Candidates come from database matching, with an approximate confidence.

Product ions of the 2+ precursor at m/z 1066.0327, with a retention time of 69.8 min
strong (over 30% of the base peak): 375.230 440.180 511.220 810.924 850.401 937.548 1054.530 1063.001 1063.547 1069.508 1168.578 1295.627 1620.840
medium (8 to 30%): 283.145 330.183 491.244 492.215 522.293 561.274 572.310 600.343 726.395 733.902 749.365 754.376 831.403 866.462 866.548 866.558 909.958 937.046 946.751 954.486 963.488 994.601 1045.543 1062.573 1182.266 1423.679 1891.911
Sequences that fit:
* FYEAPEILVDSIDYTSLR (probable)
PTMs: none
Explained intensity: 47%
Bonds covered: 8 of 17
Fragment matches: b_4 (511.220), y_14++ (810.924), y_9 (1069.508), y_14 (1620.840), y_10 (1168.578), b_7 (850.401), b_3 (440.180), y_3 (375.230), y_8 (954.486), b_8 (963.488), y_6 (754.376), a_2 (283.145)

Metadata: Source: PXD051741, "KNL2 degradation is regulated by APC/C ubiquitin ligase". The sample analysed here came from Arabidopsis thaliana. enzyme=trypsin. Instrument of acquisition: maXis.